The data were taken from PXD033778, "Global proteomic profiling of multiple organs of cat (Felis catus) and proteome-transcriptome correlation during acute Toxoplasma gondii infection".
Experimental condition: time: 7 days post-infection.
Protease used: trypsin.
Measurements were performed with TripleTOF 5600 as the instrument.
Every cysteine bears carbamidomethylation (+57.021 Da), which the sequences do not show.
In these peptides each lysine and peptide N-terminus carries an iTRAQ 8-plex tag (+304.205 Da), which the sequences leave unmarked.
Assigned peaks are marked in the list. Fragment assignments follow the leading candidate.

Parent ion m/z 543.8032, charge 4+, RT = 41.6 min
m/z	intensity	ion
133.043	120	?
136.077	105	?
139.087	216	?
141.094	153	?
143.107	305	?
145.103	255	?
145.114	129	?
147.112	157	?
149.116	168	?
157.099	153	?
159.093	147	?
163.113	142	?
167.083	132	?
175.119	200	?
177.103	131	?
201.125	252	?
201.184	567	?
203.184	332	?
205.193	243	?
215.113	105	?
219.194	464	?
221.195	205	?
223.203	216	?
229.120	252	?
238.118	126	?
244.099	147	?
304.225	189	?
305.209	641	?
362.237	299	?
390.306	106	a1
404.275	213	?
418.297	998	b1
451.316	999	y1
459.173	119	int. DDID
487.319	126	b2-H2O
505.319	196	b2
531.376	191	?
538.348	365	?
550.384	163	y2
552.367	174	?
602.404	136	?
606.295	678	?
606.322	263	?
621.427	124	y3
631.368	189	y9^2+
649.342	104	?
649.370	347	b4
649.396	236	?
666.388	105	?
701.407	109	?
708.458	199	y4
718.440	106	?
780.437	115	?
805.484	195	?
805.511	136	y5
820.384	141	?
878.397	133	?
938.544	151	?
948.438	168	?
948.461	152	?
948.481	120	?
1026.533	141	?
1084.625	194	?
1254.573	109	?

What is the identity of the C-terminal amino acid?
It is lysine (K).

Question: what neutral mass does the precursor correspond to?
From (m/z − 1.00728) × 4 we get 2171.184 Da.

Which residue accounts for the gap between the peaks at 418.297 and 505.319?
The residue matching the gap of 87.022 is serine (S), residue mass 87.032.

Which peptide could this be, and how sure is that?
1. LSSGFDDIDLPSAVK (0.99)

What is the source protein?
Plakophilin 3 (PKP3, A0ABI7W3U5), residues 326 to 340.